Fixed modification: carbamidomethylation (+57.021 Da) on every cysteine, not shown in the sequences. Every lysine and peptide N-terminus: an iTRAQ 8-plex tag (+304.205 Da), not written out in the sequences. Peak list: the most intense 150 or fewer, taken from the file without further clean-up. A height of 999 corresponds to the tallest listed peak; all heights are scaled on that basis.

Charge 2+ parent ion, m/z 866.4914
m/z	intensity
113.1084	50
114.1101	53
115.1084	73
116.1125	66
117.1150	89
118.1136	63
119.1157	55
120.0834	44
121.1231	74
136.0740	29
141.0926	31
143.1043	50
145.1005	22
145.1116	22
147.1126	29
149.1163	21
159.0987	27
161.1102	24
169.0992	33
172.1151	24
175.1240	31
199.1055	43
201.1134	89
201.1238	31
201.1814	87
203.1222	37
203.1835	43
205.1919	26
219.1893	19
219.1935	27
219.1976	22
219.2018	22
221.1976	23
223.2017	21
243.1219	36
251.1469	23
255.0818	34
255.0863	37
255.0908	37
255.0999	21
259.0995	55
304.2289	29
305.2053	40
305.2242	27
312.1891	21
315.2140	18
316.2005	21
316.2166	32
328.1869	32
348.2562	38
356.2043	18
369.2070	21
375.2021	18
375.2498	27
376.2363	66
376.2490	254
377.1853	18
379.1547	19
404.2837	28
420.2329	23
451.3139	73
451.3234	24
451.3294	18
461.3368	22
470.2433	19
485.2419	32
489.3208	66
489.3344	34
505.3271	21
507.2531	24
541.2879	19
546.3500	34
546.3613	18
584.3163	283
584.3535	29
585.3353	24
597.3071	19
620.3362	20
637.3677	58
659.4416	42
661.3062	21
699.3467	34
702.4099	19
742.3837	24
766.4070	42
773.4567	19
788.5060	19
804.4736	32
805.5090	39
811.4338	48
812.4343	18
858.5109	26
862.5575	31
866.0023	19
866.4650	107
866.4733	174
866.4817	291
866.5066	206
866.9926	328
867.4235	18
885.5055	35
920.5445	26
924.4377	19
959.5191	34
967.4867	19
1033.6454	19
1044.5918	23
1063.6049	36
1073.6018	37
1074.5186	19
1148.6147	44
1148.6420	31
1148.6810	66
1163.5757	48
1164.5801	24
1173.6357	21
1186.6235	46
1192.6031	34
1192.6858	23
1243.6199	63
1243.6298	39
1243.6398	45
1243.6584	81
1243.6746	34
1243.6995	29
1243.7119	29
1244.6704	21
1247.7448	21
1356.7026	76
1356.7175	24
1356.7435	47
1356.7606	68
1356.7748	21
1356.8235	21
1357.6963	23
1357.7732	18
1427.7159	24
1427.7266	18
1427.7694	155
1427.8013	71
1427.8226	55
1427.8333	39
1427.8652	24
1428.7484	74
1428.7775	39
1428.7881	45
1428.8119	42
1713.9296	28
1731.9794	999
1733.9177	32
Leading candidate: AIGLNFIDVYFR 99%
Modifications: only the fixed ones | Chemical formula: C76[13C]7H126N19[15N]O20 | Theoretical neutral mass: 1730.9662 Da | Precursor mass error: +1.2 ppm | Backbone bonds with an ion: 8 of 11 | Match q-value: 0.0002 | Observed mass: 1730.968 Da | Order taken from the database: N5-F6, Y10-R12
Peak annotations:
m/z 113.1084: tag reporter
m/z 114.1101: tag reporter
m/z 115.1084: tag reporter
m/z 116.1125: tag reporter
m/z 117.1150: tag reporter
m/z 118.1136: tag reporter
m/z 119.1157: tag reporter
m/z 136.0740: Y immonium
m/z 328.1869: IDV internal
m/z 348.2562: a1
m/z 375.2021: LNF internal
m/z 376.2490: b1
m/z 461.3368: a2
m/z 485.2419: y3
m/z 489.3344: b2
m/z 546.3500: b3
m/z 584.3163: y4
m/z 659.4416: b4
m/z 699.3467: y5
m/z 920.5445: b6
m/z 1033.6454: b7
m/z 1148.6810: b8
m/z 1186.6235: y9
m/z 1243.6398: y10
m/z 1247.7448: b9
m/z 1356.7435: y11
m/z 1731.9794: p

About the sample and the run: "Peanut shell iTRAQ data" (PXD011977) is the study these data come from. The origin of the sample is Arachis hypogaea. Conditions of this sample: run type: fraction series; material: shell; extract: high-pH reversed-phase peptide fraction; itraq channels: mixed treatment conditions. Proteolytic enzyme: trypsin. The instrument was TripleTOF 5600.